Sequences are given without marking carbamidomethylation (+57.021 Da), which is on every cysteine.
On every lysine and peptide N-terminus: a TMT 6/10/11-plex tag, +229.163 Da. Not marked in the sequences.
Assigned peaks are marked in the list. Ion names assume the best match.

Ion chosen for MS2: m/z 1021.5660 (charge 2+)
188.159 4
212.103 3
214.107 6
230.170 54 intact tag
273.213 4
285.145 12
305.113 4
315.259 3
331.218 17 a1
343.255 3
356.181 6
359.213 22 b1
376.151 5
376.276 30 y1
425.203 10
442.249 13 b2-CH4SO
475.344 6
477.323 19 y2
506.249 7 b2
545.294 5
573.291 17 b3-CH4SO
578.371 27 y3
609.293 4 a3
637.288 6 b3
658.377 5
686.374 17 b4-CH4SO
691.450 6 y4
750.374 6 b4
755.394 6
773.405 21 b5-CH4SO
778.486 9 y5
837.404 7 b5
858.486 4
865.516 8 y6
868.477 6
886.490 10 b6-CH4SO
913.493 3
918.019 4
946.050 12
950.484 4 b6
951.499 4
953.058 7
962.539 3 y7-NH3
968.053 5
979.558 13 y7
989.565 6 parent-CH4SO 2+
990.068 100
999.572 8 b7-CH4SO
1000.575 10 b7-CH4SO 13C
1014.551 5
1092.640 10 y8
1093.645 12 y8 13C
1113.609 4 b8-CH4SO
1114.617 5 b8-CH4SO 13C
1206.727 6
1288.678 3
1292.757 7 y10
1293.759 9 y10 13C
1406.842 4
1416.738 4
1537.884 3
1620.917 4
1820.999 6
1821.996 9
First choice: EM[Oxidation]MLSIINSSITTK, fairly confident, 95%
PTMs: oxidation on M2; Error: -1.5 ppm; Explained intensity: 59%; Backbone bonds with an ion: 13 of 13; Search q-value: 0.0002; Protein: T-complex protein 1 subunit gamma (Cct3, P80318); Location: 150-163; Precursor neutral mass: 2041.117 Da

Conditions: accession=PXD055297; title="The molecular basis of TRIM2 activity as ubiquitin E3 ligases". The study covers Homo sapiens and Mus musculus. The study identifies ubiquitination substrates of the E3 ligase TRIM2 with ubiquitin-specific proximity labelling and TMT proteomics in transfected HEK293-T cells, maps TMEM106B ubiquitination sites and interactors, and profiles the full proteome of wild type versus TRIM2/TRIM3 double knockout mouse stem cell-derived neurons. Protease used: trypsin. Peptide fragmentation: HCD.